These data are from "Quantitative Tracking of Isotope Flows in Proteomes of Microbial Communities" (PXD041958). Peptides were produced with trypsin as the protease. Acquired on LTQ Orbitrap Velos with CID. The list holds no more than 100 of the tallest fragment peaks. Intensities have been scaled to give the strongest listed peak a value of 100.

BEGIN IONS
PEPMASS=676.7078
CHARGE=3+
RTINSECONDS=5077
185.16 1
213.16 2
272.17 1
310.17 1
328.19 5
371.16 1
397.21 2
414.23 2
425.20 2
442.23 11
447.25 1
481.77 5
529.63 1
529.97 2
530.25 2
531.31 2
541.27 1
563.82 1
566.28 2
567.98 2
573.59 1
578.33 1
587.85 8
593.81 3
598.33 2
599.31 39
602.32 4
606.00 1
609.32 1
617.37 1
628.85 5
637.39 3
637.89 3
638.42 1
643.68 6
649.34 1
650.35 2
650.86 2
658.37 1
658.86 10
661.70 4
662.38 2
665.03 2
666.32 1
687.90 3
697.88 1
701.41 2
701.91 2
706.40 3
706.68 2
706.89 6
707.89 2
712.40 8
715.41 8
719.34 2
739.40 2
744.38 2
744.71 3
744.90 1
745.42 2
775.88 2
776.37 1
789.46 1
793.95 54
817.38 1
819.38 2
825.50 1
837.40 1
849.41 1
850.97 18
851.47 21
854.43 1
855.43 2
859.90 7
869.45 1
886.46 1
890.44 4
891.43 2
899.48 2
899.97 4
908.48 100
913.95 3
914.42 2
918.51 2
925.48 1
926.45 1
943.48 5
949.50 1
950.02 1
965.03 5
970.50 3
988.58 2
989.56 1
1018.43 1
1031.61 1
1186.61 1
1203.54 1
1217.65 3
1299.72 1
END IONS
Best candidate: VLDNPDTVLVHILPPRTE
Conf.: 99%
Modified residues: none
Monoisotopic mass: 2027.1051 Da
Error: -1.8 ppm
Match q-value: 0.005
Observed mass: 2027.102 Da
Specificity: one end was not made by the enzyme
Residues the ladder does not order: P14-E18
Labelled peaks: 185.16 (a2) | 213.16 (b2) | 310.17 (b3-H2O) | 328.19 (b3) | 414.23 (a4) | 425.20 (b4-NH3) | 442.23 (b4) | 481.77 (y8^2) | 531.31 (y9^2) | 587.85 (y10^2) | 593.81 (b11-NH3^2) | 599.31 (y5) | 602.32 (b11^2) | 637.39 (y11^2) | 637.89 (y11^2+i) | 643.68 (y17^3) | 650.35 (b12-NH3^2) | 650.86 (b12-NH3^2+i) | 658.86 (b12^2) | 687.90 (y12^2) | 706.40 (b13-H2O^2) | 706.89 (b13-NH3^2) | 712.40 (y6) | 715.41 (b13^2) | 745.42 (y13^2) | 793.95 (y14^2) | 837.40 (b8-NH3) | 850.97 (y15^2) | 851.47 (y15^2+i) | 854.43 (b8) | 855.43 (b8+i) | 899.48 (y16-H2O^2) | 899.97 (y16-NH3^2) | 908.48 (y16^2) | 949.50 (b9-H2O) | 965.03 (y17^2) | 1186.61 (b11-NH3)